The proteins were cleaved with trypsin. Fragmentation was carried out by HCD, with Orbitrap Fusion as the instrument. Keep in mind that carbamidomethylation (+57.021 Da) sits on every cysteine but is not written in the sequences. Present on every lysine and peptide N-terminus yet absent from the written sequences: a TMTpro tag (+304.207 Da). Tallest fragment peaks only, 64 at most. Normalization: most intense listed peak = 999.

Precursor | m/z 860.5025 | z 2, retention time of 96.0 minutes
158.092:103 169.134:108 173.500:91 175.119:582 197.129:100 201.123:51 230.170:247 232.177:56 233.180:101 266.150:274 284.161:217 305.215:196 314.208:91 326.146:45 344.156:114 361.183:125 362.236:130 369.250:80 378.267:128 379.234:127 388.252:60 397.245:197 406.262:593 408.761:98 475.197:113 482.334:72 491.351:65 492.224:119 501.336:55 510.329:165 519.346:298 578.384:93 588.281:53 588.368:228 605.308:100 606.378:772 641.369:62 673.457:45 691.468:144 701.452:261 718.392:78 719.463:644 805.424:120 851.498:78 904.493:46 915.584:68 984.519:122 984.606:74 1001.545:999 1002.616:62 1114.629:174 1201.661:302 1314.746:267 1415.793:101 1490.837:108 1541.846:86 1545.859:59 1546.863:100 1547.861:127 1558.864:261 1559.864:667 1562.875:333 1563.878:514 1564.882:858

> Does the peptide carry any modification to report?
Modifications to report: none.

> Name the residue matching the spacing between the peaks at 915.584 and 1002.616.
The peaks are 87.032 apart, matching serine (S) with residue mass 87.032.

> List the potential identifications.
#1 TLSIPVSLLMGER (confidence 99%)

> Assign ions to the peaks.
- 158.092: y1-NH3
- 169.134: int. PV-CO
- 175.119: y1
- 197.129: int. PV
- 201.123: int. LS
- 266.150: int. PVS-H2O
- 284.161: int. PVS
- 305.215: cleaved tag
- 314.208: int. LSI
- 344.156: y3-NH3
- 361.183: y3
- 378.267: a1
- 397.245: int. SIPV
- 406.262: b1
- 475.197: y4-NH3
- 491.351: a2
- 492.224: y4
- 501.336: b2-H2O
- 510.329: int. PVSLL
- 519.346: b2
- 578.384: a3
- 588.281: y5-NH3
- 588.368: b3-H2O
- 605.308: y5
- 606.378: b3
- 641.369: int. PVSLLM
- 691.468: a4
- 701.452: b4-H2O
- 718.392: y6
- 719.463: b4
- 805.424: y7
- 851.498: precursor-H2O^2
- 904.493: y8
- 915.584: b6
- 984.519: y9-NH3
- 984.606: b7-H2O
- 1001.545: y9
- 1002.616: b7
- 1114.629: y10
- 1201.661: y11
- 1314.746: y12

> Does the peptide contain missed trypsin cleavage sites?
None.

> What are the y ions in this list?
y1, y3, y4, y5, y6, y7, y8, y9, y10, y11 and y12.